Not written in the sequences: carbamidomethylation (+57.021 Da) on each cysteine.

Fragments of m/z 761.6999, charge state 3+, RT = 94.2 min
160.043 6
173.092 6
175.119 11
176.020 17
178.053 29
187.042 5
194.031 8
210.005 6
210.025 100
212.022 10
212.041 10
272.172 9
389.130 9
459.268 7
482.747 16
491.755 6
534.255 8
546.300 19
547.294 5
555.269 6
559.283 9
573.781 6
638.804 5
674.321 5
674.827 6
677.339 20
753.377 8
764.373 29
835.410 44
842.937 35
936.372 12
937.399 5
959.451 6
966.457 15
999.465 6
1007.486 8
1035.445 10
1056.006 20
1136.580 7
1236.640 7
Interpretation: TAPPLRQDSSTYMASMSGVQR
Confidence: 0.90
Other contenders: none in contention
Calculated mass: 2282.0784 Da
Error: -0.2 ppm
Share of listed intensity explained: 33%
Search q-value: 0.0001
Precursor neutral mass: 2282.078 Da
Order taken from the database: T1-A2, P4-Y12, G18-Q20
Annotation:
ion	m/z
y1+	175.119
y4+	459.268
y5+	546.300
y6+	677.339
y7+	764.373
y8+	835.410
y9+	966.457
y18++	1007.486
y19++	1056.006
b2+	173.092
b11-H2O+	1136.580

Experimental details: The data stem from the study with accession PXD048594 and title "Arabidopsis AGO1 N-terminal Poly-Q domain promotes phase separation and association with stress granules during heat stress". Taxonomy: Arabidopsis thaliana. GFP-AGO1 was immunoprecipitated from Arabidopsis seedlings after 1 h heat stress at 37°C and its interacting proteins were identified by mass spectrometry. Enrichment was measured against Col-0 and GFP-only control IPs. Conditions of this sample: material: seedlings, GFP immunoprecipitate. Proteins were digested with trypsin. Spectrometer: Q Exactive Plus.